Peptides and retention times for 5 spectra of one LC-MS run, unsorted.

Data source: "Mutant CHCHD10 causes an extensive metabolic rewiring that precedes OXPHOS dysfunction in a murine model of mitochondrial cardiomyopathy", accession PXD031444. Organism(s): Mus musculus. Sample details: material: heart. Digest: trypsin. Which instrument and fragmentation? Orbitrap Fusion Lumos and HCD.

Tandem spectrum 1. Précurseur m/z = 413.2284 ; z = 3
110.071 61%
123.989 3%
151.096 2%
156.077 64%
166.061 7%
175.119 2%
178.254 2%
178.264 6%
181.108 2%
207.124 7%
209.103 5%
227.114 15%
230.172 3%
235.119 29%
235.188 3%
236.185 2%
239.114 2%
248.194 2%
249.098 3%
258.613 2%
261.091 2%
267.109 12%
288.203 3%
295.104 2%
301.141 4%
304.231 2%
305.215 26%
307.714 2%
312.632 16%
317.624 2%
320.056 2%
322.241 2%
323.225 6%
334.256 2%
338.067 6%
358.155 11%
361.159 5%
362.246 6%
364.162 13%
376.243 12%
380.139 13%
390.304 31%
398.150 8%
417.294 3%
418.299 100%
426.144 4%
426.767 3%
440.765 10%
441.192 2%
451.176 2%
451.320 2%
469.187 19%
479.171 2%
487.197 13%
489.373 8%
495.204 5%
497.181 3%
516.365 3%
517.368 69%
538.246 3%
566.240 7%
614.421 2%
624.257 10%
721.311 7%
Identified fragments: [(156.077, "y1+"), (227.114, "y2+"), (358.155, "y3+"), (487.197, "y4+"), (624.257, "y5+"), (312.632, "y5++"), (721.311, "y6+"), (361.159, "y6++"), (418.299, "b1+"), (517.368, "b2+"), (614.421, "b3+"), (376.243, "b4++"), (440.765, "b5++"), (209.103, "y2-H2O+"), (469.187, "y4-H2O+"), (390.304, "a1+"), (489.373, "a2+"), (207.124, "int PH-CO"), (235.119, "int PH"), (239.114, "int HQ[Deamidated]-CO"), (261.091, "int Q[Deamidated]M"), (267.109, "int HQ[Deamidated]"), (364.162, "int PHQ[Deamidated]"), (398.150, "int HQ[Deamidated]M"), (495.204, "int PHQ[Deamidated]M"), (566.240, "int PHQ[Deamidated]MA"), (110.071, "imm(H)"), (305.215, "tag ion")]
Peptide candidates:
  [TMTpro]-LVPHQ[Deamidated]MAH (99%)
Eluted at 28.1 min

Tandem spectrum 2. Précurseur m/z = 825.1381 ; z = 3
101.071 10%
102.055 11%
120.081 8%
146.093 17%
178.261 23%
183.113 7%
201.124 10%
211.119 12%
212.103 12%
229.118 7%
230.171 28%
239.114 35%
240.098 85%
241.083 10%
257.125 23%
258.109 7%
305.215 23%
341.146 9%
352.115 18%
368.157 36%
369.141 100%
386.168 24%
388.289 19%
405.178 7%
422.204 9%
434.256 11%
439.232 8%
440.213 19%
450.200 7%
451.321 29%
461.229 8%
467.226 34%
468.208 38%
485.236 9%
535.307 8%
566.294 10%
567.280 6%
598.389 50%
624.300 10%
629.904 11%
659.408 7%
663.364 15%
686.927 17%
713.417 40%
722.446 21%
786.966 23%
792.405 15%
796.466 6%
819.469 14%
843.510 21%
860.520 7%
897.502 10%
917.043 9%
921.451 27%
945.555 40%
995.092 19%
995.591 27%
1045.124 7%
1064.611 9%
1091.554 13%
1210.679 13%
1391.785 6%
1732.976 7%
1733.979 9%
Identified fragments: [(451.321, "y1+"), (598.389, "y2+"), (713.417, "y3+"), (629.904, "y5++"), (686.927, "y6++"), (722.446, "y7++"), (786.966, "y8++"), (843.510, "y9++"), (917.043, "y10++"), (945.555, "y11++"), (995.092, "y12++"), (257.125, "b2+"), (386.168, "b3+"), (485.236, "b4+"), (239.114, "b2-H2O+"), (240.098, "b2-NH3+"), (368.157, "b3-H2O+"), (369.141, "b3-NH3+"), (467.226, "b4-H2O+"), (468.208, "b4-NH3+"), (566.294, "b5-H2O+"), (567.280, "b5-NH3+"), (624.300, "b6-NH3+"), (101.071, "a1+"), (819.469, "precursor-NH3+++"), (201.124, "int EV-CO"), (229.118, "int EV"), (258.109, "int QE"), (102.055, "imm(E)"), (120.081, "imm(F)"), (305.215, "tag ion"), (995.591, "y12++ isotope")]
Peptide candidates:
  QQEVVGFLEANK[TMTpro]IDFK[TMTpro] (99%)
Eluted at 80.5 min

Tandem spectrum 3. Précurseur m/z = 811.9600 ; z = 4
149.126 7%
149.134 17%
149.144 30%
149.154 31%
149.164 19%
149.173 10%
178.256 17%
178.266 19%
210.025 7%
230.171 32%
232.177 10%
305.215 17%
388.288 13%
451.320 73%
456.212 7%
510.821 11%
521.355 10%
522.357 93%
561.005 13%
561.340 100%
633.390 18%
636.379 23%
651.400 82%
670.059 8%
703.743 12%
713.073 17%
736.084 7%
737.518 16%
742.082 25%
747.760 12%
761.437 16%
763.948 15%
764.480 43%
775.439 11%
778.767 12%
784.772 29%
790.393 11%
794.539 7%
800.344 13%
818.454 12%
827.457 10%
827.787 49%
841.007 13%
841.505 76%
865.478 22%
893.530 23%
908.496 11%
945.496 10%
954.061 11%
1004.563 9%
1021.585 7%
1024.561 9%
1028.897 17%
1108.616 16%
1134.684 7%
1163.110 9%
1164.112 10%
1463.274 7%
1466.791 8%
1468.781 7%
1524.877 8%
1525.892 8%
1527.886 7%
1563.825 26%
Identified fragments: [(451.320, "y1+"), (522.357, "y2+"), (651.400, "y3+"), (764.480, "y4+"), (893.530, "y5+"), (1021.585, "y6+"), (1108.616, "y7+"), (1563.825, "y11+"), (737.518, "b1+"), (794.539, "b2+"), (510.821, "b4++"), (1134.684, "b5+"), (841.505, "b7++"), (561.340, "b7+++"), (954.061, "b9++"), (636.379, "b9+++"), (670.059, "b10+++"), (713.073, "b11+++"), (742.082, "b12+++"), (784.772, "b13+++"), (827.787, "b14+++"), (865.478, "b15+++"), (908.496, "b16+++"), (633.390, "y3-H2O+"), (1004.563, "y6-NH3+"), (456.212, "int PQTE"), (305.215, "tag ion")]
Peptide candidates:
  [TMTpro]-K[TMTpro]GPENK[TMTpro]DPQTESQQ[Deamidated]LEAK[TMTpro] (95%)
Eluted at 37.5 min

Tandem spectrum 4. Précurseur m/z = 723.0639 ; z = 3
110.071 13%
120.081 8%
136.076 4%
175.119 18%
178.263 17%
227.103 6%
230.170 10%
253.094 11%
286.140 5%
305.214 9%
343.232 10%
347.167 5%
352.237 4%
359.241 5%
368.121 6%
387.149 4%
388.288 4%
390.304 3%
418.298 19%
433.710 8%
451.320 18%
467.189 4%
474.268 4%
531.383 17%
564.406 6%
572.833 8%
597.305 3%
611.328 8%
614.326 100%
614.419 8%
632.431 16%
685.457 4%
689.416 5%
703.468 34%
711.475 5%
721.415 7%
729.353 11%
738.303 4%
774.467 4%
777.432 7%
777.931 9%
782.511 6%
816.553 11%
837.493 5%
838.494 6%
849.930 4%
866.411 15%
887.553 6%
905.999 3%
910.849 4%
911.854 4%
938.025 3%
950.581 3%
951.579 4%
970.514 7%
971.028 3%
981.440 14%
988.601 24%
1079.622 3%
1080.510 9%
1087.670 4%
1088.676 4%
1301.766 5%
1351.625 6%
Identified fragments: [(175.119, "y1+"), (347.167, "y3+"), (614.326, "y6+"), (729.353, "y7+"), (866.411, "y8+"), (433.710, "y8++"), (981.440, "y9+"), (1080.510, "y10+"), (1351.625, "y13+"), (418.298, "b1+"), (531.383, "b2+"), (632.431, "b3+"), (703.468, "b4+"), (816.553, "b5+"), (988.601, "b7+"), (1087.670, "b8+"), (1301.766, "b10+"), (777.432, "b12++"), (597.305, "y6-NH3+"), (614.419, "b3-H2O+"), (685.457, "b4-H2O+"), (390.304, "a1+"), (253.094, "int N[Deamidated]H"), (286.140, "int IGD"), (368.121, "int N[Deamidated]HD"), (467.189, "int VN[Deamidated]HD"), (110.071, "imm(H)"), (305.214, "tag ion"), (777.931, "b12++ isotope"), (1088.676, "b8+ isotope")]
Peptide candidates:
  [TMTpro]-LITAIGDVVN[Deamidated]HDPAVGDR (99%)
Eluted at 89.7 min

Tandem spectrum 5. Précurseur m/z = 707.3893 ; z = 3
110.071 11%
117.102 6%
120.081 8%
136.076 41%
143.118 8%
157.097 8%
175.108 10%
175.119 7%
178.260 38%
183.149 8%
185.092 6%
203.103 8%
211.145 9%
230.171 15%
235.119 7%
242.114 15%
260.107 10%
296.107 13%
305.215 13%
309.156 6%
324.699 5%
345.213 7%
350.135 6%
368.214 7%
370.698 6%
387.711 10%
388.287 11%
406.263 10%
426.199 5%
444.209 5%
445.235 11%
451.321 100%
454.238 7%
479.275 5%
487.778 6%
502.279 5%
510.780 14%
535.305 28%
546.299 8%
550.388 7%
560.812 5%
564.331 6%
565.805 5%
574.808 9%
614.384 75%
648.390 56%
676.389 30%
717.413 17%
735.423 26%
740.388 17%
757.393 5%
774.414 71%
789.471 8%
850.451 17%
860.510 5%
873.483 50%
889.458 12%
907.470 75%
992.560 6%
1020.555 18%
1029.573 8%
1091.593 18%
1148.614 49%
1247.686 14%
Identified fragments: [(451.321, "y1+"), (614.384, "y2+"), (774.414, "y3+"), (387.711, "y3++"), (873.483, "y4+"), (1029.573, "y6+"), (406.263, "b1+"), (535.305, "b2+"), (648.390, "b3+"), (735.423, "b4+"), (850.451, "b5+"), (907.470, "b6+"), (1020.555, "b7+"), (1091.593, "b8+"), (1148.614, "b9+"), (1247.686, "b10+"), (757.393, "y3-NH3+"), (717.413, "b4-H2O+"), (889.458, "b6-H2O+"), (992.560, "a7+"), (157.097, "int GV"), (260.107, "int VC[Carbamidomethyl]"), (136.076, "imm(Y)"), (305.215, "tag ion")]
Peptide candidates:
  [TMTpro]-TELSN[Deamidated]GLAGVVC[Carbamidomethyl]YK[TMTpro] (99%)
Eluted at 70.1 min